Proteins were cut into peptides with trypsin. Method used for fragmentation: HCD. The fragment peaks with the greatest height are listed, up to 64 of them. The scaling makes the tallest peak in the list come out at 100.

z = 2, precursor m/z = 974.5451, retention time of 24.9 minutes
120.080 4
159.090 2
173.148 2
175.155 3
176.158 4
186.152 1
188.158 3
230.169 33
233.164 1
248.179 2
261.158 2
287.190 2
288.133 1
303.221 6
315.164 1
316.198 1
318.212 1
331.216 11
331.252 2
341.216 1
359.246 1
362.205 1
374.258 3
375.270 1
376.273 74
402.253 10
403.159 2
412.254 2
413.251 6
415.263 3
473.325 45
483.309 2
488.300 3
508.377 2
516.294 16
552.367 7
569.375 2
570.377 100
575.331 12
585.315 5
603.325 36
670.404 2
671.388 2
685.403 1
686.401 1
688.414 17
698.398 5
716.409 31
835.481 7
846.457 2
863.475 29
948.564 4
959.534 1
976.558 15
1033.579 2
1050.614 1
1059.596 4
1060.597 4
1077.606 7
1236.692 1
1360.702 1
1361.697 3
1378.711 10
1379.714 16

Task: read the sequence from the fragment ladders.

Precursor (2+) at m/z 974.5451: neutral mass 1947.076 Da.

y series, reading in from the C-terminus, initial value water plus a proton (19.018):
y1 376.273: +357.255 = K(+229.16)
y2 473.325: +97.052 = P
y3 570.377: +97.052 = P
y4 685.403: +115.026 = D
What remains between the final y ion and the whole peptide (MH+)? 1262.68 = a gap, left open

b ladder, read from the N-terminal end, beginning with a proton (1.007):
b1 331.216: +330.209 = T with the terminal +229.16
b2 402.253: +71.037 = A
b3 516.294: +114.041 = N
b4 603.325: +87.031 = S
b5 716.409: +113.084 = L/I
b6 863.475: +147.066 = F
b7 976.558: +113.083 = L/I
b8 1077.606: +101.048 = T
b10 1378.711: +301.105 = possibly D + W
Going from the last b ion to the whole peptide (MH+ minus water): 551.36 = a gap, left open

From b 1077.606, y 685.403 and the neutral mass: 186.08 = W

Answer: the peptide is (tmt)-TANSIFLTWDPPK(tmt), with calculated mass 1947.087 Da. Telling L from I takes more than these masses.

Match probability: 99%
Annotated peaks:
120.080	imm. F
159.090	imm. W
230.169	tag ion
233.164	IF-CO internal
261.158	IF internal
288.133	TW internal
303.221	a1
315.164	NSI internal
331.216	b1
359.246	y1-NH3
362.205	FLT internal
374.258	a2
376.273	y1
402.253	b2
403.159	TWD internal
473.325	y2
488.300	a3
516.294	b3
552.367	y3-H2O
570.377	y3
575.331	a4
585.315	b4-H2O
603.325	b4
685.403	y4
688.414	a5
698.398	b5-H2O
716.409	b5
835.481	a6
846.457	b6-NH3
863.475	b6
948.564	a7
959.534	b7-NH3
976.558	b7
1059.596	b8-H2O
1060.597	b8-H2O isotope
1077.606	b8
1360.702	b10-H2O
1378.711	b10
1379.714	b10 isotope